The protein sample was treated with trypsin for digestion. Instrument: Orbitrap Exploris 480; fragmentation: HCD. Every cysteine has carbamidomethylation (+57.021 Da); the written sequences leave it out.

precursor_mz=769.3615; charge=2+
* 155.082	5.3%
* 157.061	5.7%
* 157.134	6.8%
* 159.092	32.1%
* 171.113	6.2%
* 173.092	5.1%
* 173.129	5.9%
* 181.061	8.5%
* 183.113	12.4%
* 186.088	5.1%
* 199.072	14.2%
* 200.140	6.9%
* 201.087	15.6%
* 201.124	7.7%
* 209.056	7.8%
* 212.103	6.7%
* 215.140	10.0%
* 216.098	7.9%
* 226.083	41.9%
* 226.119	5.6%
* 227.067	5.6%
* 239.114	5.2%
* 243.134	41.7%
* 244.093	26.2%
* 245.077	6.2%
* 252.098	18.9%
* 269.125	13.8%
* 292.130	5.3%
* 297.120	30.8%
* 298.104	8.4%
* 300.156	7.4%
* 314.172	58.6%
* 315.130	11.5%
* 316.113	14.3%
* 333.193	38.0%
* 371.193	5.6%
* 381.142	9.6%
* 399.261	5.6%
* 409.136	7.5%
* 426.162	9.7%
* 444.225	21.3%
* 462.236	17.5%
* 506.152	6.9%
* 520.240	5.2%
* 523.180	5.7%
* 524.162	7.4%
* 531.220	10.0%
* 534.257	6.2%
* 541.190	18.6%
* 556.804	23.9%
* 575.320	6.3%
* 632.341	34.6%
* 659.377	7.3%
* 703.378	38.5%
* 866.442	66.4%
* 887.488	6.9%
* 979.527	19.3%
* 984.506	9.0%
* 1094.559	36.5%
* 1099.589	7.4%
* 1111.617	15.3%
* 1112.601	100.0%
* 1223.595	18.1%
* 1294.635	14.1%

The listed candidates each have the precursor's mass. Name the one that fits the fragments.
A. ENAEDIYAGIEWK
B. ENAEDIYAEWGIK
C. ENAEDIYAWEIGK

Choice A, ENAEDIYAGIEWK. Looking at matched b and y ions, we get 12 for A, 9 for B and 9 for C.

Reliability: almost certain, 99%
What each peak is:
y2+ +WK: 333.193
y3+ +E: 462.236
y4+ +I: 575.320
y5+ +G: 632.341
y6+ +A: 703.378
y7+ +Y: 866.442
y8+ +I: 979.527
y9+ +D: 1094.559
y10+ +E: 1223.595
y11+ +A: 1294.635
b2+ +EN: 244.093
b3+ +A: 315.130
y3-H2O+: 444.225
b2-H2O+: 226.083
b2-NH3+: 227.067
b3-H2O+: 297.120
b3-NH3+: 298.104
b4-H2O+: 426.162
b5-H2O+: 541.190
a2+: 216.098
int GI: 171.113
int AE-CO: 173.092
int NA: 186.088
int AE: 201.087
int IE-CO: 215.140
int IE: 243.134
int ED: 245.077
int YAG: 292.130
int GIE: 300.156
int AED: 316.113
int AGIE: 371.193
Imm-W: 159.092